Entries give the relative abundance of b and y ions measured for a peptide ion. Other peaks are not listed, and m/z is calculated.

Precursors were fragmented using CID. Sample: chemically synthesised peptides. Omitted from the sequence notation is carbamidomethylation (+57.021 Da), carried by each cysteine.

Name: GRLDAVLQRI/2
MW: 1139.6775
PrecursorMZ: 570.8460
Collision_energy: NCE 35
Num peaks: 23
214.130 7 b2
257.143 1 b5²⁺
288.203 3 y2
306.677 1 b6²⁺
327.214 3 b3
350.229 1 y6²⁺
363.219 1 b7²⁺
416.262 10 y3
427.248 1 b8²⁺
442.241 98 b4
464.285 1 y8²⁺
505.299 48 b9²⁺
513.278 14 b5
529.346 19 y4
542.335 3 y9²⁺
612.346 21 b6
628.414 11 y5
699.451 100 y6
725.430 22 b7
814.478 17 y7
853.489 18 b8
927.562 19 y8
1009.590 1 b9

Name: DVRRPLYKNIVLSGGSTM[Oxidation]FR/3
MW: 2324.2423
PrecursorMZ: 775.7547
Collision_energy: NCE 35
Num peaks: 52
235.115 1 y3²⁺
264.156 1 b4²⁺
285.639 1 y4²⁺
322.187 1 y2
329.155 1 y5²⁺
369.224 1 b6²⁺
371.204 1 b3
386.176 1 y7²⁺
469.223 1 y3
486.234 1 y9²⁺
514.804 3 b8²⁺
527.305 1 b4
535.769 1 y10²⁺
570.270 1 y4
571.825 3 b9²⁺
592.311 1 y11²⁺
624.358 1 b5
628.367 6 b10²⁺
649.332 1 y12²⁺
657.302 1 y5
677.901 7 b11²⁺
713.380 2 y13²⁺
714.324 3 y6
734.443 13 b12²⁺
737.442 100 b6
777.959 1 b13²⁺
806.470 3 b14²⁺
834.981 2 b15²⁺
851.453 1 y15²⁺
858.377 7 y8
878.497 1 b16²⁺
899.980 2 y16²⁺
900.505 2 b7
929.021 1 b17²⁺
971.461 7 y9
978.030 2 y17²⁺
1002.538 2 b18²⁺
1028.600 1 b8
1056.081 1 y18²⁺
1070.530 3 y10
1076.073 3 b19²⁺
1105.615 1 y19²⁺
1142.643 1 b9
1183.614 1 y11
1255.727 1 b10
1297.657 1 y12
1354.795 1 b11
1425.752 1 y13
1467.879 1 b12
1588.815 1 y14
1611.933 1 b14
1701.899 1 y15

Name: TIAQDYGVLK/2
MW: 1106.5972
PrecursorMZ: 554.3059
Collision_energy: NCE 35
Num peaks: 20
215.139 18 b2
260.197 3 y2
286.176 4 b3
290.179 1 y5²⁺
359.265 1 y3
411.721 1 y7²⁺
414.235 2 b4
416.287 3 y4
447.240 15 y8²⁺
503.782 2 y9²⁺
529.262 3 b5
579.350 6 y5
692.325 1 b6
694.377 10 y6
749.346 1 b7
822.436 13 y7
848.415 3 b8
893.473 100 y8
961.499 2 b9
1006.557 1 y9

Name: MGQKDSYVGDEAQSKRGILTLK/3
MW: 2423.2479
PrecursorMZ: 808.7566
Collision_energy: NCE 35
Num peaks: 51
260.197 1 y2
294.210 1 y5²⁺
317.128 5 b3
324.145 1 b6²⁺
361.245 4 y3
445.223 2 b4
455.210 1 b8²⁺
474.329 3 y4
508.335 2 y9²⁺
541.235 1 b10²⁺
560.250 7 b5
572.364 3 y10²⁺
587.413 2 y5
605.756 1 b11²⁺
607.883 18 y11²⁺
641.274 4 b12²⁺
644.434 4 y6
647.282 3 b6
672.404 20 y12²⁺
705.304 3 b13²⁺
729.917 3 y13²⁺
758.428 32 y14²⁺
800.535 8 y7
810.345 1 b7
812.867 1 b15²⁺
889.494 19 y16²⁺
890.918 7 b16²⁺
909.413 9 b8
928.630 4 y8
933.010 58 y17²⁺
966.435 4 b9
975.971 9 b18²⁺
990.523 100 y18²⁺
1015.662 4 y9
1032.513 15 b19²⁺
1054.571 41 y19²⁺
1081.462 12 b10
1083.036 12 b20²⁺
1118.600 3 y20²⁺
1139.578 19 b21²⁺
1143.721 2 y10
1147.111 10 y21²⁺
1210.505 4 b11
1214.758 2 y11
1281.542 1 b12
1343.801 1 y12
1409.600 1 b13
1458.828 1 y13
1496.632 1 b14
1515.849 1 y14
1614.917 1 y15

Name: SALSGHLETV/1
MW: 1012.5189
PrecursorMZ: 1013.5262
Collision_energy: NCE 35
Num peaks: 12
359.193 1 b4
416.214 1 b5
461.261 1 y4
553.273 30 b6
598.320 8 y5
655.341 10 y6
666.357 67 b7
742.373 14 y7
795.400 100 b8
855.457 16 y8
896.447 72 b9
926.494 1 y9

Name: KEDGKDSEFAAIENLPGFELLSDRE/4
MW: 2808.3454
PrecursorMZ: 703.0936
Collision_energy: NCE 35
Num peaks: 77
225.110 1 b6³⁺
254.121 1 b7³⁺
258.145 1 b2
297.135 1 b8³⁺
304.162 3 y2
310.156 1 y5²⁺
337.161 1 b6²⁺
346.158 1 b9³⁺
366.698 1 y6²⁺
369.837 1 b10³⁺
373.172 2 b3
393.516 1 b11³⁺
419.188 10 y3
430.193 1 b4
431.210 3 b12³⁺
431.219 3 y7²⁺
445.199 1 b8²⁺
474.225 2 b13³⁺
506.221 24 y4
512.239 3 b14³⁺
518.733 1 b9²⁺
533.264 1 y9²⁺
549.934 6 b15³⁺
554.251 2 b10²⁺
558.288 2 b5
581.791 14 y10²⁺
582.284 11 b16³⁺
601.292 4 b17³⁺
619.305 13 y5
638.333 10 y11²⁺
646.312 14 b12²⁺
650.314 7 b18³⁺
673.315 4 b6
695.354 1 y12²⁺
710.833 2 b13²⁺
731.023 25 b20³⁺
732.389 6 y6
759.875 6 y13²⁺
760.347 2 b7
767.855 10 b14²⁺
768.718 39 b21³⁺
794.060 3 y21³⁺
797.729 19 b22³⁺
816.417 3 y14²⁺
824.397 35 b15²⁺
836.071 3 b23³⁺
851.410 9 y23³⁺
851.936 4 y15²⁺
861.431 6 y7
872.923 2 b16²⁺
887.455 8 y16²⁺
888.105 100 b24³⁺
894.424 5 y24³⁺
901.434 6 b17²⁺
974.968 3 b18²⁺
1008.500 1 y8
1025.510 1 y18²⁺
1036.458 1 b9
1039.489 18 b19²⁺
1065.521 2 y9
1096.031 17 b20²⁺
1107.495 1 b10
1126.540 1 y20²⁺
1152.573 1 b21²⁺
1162.574 5 y10
1178.532 1 b11
1190.587 1 y21²⁺
1219.098 1 y22²⁺
1253.603 1 b23²⁺
1275.658 1 y11
1276.611 1 y23²⁺
1291.616 1 b12
1331.653 1 b24²⁺
1518.743 1 y13
1534.702 1 b14
1647.786 1 b15
1744.839 1 b16

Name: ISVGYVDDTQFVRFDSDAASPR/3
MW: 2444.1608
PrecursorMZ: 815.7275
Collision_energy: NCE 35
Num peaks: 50
251.143 1 y5²⁺
272.172 2 y2
300.192 1 b3
352.172 1 y7²⁺
357.213 1 b4
359.204 3 y3
430.241 2 y4
483.220 1 y9²⁺
501.278 7 y5
520.277 3 b5
561.270 14 y10²⁺
610.805 3 y11²⁺
616.305 2 y6
619.345 3 b6
684.339 8 y12²⁺
703.337 7 y7
734.372 3 b7
740.875 5 b13²⁺
748.368 3 y13²⁺
798.892 15 y14²⁺
818.364 1 y8
849.399 3 b8
856.405 12 y15²⁺
871.923 4 b15²⁺
913.919 64 y16²⁺
915.439 8 b16²⁺
950.447 2 b9
963.453 88 y17²⁺
965.432 6 y9
972.952 8 b17²⁺
1008.471 2 b18²⁺
1043.990 4 b19²⁺
1044.985 42 y18²⁺
1073.495 100 y19²⁺
1078.505 3 b10
1087.505 3 b20²⁺
1121.533 1 y10
1123.030 31 y20²⁺
1136.032 2 b21²⁺
1166.546 17 y21²⁺
1220.602 1 y11
1225.573 1 b11
1324.642 2 b12
1367.670 1 y12
1480.743 1 b13
1495.729 1 y13
1596.776 1 y14
1627.812 1 b14
1711.803 1 y15
1742.838 1 b15